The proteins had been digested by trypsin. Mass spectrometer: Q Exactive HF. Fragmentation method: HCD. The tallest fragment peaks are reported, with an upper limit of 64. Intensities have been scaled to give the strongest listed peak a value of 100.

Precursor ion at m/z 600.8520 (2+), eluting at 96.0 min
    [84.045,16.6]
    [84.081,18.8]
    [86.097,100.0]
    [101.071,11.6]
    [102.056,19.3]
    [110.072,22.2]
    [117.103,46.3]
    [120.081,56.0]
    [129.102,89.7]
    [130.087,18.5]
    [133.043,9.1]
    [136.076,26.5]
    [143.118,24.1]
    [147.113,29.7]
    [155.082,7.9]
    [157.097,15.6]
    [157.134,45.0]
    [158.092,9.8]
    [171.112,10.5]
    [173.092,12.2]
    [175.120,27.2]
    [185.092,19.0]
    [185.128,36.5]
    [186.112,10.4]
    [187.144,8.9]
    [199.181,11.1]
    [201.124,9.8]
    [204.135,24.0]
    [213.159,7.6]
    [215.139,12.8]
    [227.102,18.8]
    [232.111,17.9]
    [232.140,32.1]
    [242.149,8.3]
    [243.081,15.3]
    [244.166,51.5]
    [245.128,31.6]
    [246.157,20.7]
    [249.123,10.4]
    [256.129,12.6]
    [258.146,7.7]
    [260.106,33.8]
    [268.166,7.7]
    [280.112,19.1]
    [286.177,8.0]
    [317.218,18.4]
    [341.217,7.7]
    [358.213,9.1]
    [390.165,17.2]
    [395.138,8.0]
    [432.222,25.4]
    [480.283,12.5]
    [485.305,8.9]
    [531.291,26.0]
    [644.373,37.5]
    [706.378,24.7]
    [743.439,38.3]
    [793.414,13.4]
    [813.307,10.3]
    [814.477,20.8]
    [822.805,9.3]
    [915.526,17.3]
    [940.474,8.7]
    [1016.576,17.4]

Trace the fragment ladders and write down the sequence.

The precursor, m/z 600.8520 with charge state 2+, has neutral mass 1199.689 Da.

y series | from C-terminus | start H2O + H+ (19.018):
y1 175.120: +156.102 = R
y2 246.157: +71.037 = A
y(n) 432.222: +186.065 = possibly W, or A + D, or E + G (order not shown)
y(n) 531.291: +99.069 = V
y(n) 644.373: +113.082 = L/I
y(n) 743.439: +99.066 = V
y(n) 814.477: +71.038 = A
y(n) 915.526: +101.049 = T
y(n) 1016.576: +101.050 = T
Last y -> MH+ (whole peptide): 184.12 = possibly A + L/I (order not shown)

b series, N-terminal residue first, counted from a proton (1.007):
b2 185.128: +184.121 = possibly A + L/I (order not shown)
b3 286.177: +101.049 = T

Together the steps give [184.121]TTAVLV[186.065]AR, with each open stretch written as its mass. L is written for L/I.

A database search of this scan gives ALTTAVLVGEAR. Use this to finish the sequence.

AL weighs 184.121, for the gap of 184.121.
GE weighs 186.064, for the gap of 186.065.
Whole peptide: calculated 1199.687 Da, measured 1199.689.

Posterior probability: 0.99
Identified fragments: imm(E-H2O) = 84.045, imm(L/I) = 86.097, imm(E) = 102.056, a2+ = 157.134, y1-NH3+ = 158.092, y1+ = 175.120, b2+ = 185.128, y2+ = 246.157, b3-H2O+ = 268.166, b3+ = 286.177, y4+ = 432.222, y5+ = 531.291, y6+ = 644.373, y7+ = 743.439, y8+ = 814.477, y9+ = 915.526, y10+ = 1016.576